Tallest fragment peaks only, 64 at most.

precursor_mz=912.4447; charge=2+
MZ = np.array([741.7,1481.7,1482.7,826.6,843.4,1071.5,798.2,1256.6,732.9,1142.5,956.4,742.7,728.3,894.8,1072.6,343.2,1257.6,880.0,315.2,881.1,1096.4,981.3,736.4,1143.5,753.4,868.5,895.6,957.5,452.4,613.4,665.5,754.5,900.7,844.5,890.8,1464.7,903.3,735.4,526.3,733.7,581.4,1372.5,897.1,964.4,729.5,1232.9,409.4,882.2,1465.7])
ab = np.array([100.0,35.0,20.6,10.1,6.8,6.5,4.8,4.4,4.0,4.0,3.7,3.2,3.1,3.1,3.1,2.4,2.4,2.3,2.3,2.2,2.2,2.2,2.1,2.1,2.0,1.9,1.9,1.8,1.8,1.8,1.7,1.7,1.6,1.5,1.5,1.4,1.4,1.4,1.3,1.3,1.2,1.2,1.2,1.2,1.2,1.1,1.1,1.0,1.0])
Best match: TAGLPQNADIDFESFAK [very high]
Modifications: none; Molecular formula: C81H122N20O28; Calculated mass: 1822.8737 Da; Error: +0.6 ppm; Backbone bonds with an ion: 8 of 16; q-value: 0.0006; Precursor neutral mass: 1822.875 Da; Stretches of unproven order: T1-A2, G3-L4, P5-Q6, F12-K17
Ions assigned:
  741.7 y13++
  1481.7 y13+
  1482.7 y13+ isotope
  826.6 y15++
  843.4 y7+
  1071.5 y9+
  1256.6 y11+
  1142.5 y10+
  956.4 y8+
  728.3 y6+
  1072.6 y9+ isotope
  343.2 b4+
  1257.6 y11+ isotope
  315.2 a4+
  1096.4 b11+
  736.4 b8-NH3+
  1143.5 y10+ isotope
  753.4 b8+
  957.5 y8+ isotope
  844.5 y7+ isotope
  735.4 b8-H2O+
  729.5 y6+ isotope

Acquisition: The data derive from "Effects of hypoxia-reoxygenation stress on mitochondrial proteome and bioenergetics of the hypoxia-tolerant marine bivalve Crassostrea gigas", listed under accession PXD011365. The sample analysed here came from Magallana gigas. Conditions of this sample: material: gill mitochondria. Proteins were proteolysed with trypsin. Ions fragmented via CID. Low-resolution MS/MS; allow 0.5 m/z on fragment masses.